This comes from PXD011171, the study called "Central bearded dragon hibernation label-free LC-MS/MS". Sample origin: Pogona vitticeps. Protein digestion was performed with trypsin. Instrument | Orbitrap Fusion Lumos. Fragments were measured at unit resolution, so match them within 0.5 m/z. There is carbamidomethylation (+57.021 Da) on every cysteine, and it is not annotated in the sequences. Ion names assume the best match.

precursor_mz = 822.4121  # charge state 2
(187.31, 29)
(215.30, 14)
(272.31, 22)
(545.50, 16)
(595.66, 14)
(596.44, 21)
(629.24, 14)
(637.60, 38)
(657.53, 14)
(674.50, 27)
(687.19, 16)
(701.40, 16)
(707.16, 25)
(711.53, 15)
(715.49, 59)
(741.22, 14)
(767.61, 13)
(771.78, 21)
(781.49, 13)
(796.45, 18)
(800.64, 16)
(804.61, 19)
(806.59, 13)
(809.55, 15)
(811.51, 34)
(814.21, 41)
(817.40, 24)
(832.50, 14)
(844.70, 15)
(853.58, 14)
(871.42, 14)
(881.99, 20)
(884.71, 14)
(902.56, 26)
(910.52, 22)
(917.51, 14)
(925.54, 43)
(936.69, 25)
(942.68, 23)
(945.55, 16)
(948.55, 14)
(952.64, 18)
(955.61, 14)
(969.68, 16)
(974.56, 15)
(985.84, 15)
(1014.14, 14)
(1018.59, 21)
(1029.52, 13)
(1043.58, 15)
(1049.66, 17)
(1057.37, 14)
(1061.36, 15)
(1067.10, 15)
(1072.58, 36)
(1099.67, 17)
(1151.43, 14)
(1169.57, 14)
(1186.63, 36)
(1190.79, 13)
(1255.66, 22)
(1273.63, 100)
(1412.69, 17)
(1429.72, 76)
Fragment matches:
187.31: a2
215.30: b2
272.31: b3
545.50: y4
637.60: y10 2+
674.50: y5
687.19: y11 2+
701.40: b7-H2O
715.49: y12 2+
811.51: y6
925.54: y7
1072.58: y8
1099.67: b10
1169.57: y9-NH3
1186.63: y9
1255.66: y10-H2O
1273.63: y10
1412.69: y12-NH3
1429.72: y12
Putative IDs:
1) TIGVSNFNHEQIER - 0.99
Modifications: none
Mass error: +2.0 ppm
Explained intensity: 45%
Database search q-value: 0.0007
Species: Pogona vitticeps
Residues the ladder does not order: T1-I2, Q11-R14